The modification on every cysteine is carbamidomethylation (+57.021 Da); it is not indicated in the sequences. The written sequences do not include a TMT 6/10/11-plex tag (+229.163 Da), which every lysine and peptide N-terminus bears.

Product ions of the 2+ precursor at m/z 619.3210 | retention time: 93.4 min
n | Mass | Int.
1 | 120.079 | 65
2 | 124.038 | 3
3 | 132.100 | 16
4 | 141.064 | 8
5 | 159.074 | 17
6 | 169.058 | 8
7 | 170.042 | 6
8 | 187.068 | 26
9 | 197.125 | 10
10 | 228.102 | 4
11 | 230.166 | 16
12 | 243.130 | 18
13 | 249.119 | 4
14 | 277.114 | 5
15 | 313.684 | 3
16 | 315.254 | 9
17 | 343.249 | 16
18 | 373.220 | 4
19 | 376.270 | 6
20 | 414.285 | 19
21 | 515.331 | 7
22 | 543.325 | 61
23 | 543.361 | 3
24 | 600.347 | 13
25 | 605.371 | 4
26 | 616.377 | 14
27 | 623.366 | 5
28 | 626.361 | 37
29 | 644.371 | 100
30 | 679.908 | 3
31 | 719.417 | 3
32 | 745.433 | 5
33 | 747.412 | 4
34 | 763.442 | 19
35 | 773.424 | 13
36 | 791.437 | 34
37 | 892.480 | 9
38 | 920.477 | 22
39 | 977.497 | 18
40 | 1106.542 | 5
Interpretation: LAETFEGEL
Posterior probability: 0.99
Mods: only the fixed ones; Monoisotopic mass: 1236.6441 Da; Precursor mass error: -13.4 ppm; Matched intensity: 87%; Backbone bonds with an ion: 8 of 8; Protein: Calcium channel flower homolog (Cacfd1, Q8BG21); Position in protein: 163-171; Protein's organism: Mus musculus; Precursor neutral mass: 1236.627 Da; Order not shown by the fragments: none
Interpreted peaks:
120.079	Imm-F
132.100	y1
159.074	internal EG-CO
169.058	internal EG-H2O
187.068	internal EG
230.166	intact tag
243.130	y2-H2O
249.119	internal TF
277.114	internal FE
315.254	a1
343.249	b1
414.285	b2
515.331	a3
543.325	b3
616.377	a4
626.361	b4-H2O
644.371	b4
763.442	a5
773.424	b5-H2O
791.437	b5
892.480	a6
920.477	b6
977.497	b7
1106.542	b8

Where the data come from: Sample species: Mus musculus. Conditions of this sample: run type: fraction series; material: striatum; mixed conditions: vehicle + L-dopa and sitagliptin + L-dopa; fraction: fraction 01. Digested with trypsin. Recorded with HCD fragmentation (instrument: Orbitrap Exploris 240).